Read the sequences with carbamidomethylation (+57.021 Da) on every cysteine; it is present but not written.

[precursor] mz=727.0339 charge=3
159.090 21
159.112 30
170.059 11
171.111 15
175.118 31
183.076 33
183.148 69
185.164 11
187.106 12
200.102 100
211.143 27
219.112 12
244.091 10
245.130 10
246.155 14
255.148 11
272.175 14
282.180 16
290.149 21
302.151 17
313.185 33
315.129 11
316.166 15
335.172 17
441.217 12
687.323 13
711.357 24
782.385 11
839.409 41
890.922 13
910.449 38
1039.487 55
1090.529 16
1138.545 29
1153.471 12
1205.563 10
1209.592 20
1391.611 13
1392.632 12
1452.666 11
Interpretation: AQLMAVLDQAVEAGAAAQHER
Estimated confidence: 99%
Monoisotopic mass: 2178.0852 Da
Explained intensity: 58%
Bonds covered: 12 of 20
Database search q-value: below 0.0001
Protein: DNA polymerase III subunit alpha (dnaE, A0A0K2GC83)
Location: 889-909
Species: Nitrospira moscoviensis
Residues the ladder does not order: A1-Q2, M4-L7, D8-Q9, A16-Q18, H19-E20
Peak assignments:
159.090 21 ?
159.112 30 ?
170.059 11 ?
171.111 15 int. AV
175.118 31 y1
183.076 33 b2-NH3
183.148 69 ?
185.164 11 ?
187.106 12 ?
200.102 100 b2
211.143 27 ?
219.112 12 ?
244.091 10 int. DQ
245.130 10 int. LM
246.155 14 ?
255.148 11 ?
272.175 14 ?
282.180 16 ?
290.149 21 ?
302.151 17 int. MAV
313.185 33 b3
315.129 11 int. DQA
316.166 15 int. LMA
335.172 17 ?
441.217 12 y3
687.323 13 ?
711.357 24 y6
782.385 11 y7
839.409 41 y8
890.922 13 ?
910.449 38 y9
1039.487 55 y10
1090.529 16 ?
1138.545 29 y11
1153.471 12 ?
1205.563 10 ?
1209.592 20 y12
1391.611 13 ?
1392.632 12 ?
1452.666 11 y14

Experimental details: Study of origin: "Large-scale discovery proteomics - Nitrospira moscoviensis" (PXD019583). The biological source of the sample is Nitrospira moscoviensis. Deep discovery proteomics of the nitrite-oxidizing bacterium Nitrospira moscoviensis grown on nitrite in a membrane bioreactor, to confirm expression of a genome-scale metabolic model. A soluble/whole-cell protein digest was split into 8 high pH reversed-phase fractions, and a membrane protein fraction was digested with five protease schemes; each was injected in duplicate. Protein digestion was performed with trypsin. Mass spectrometer: Q Exactive.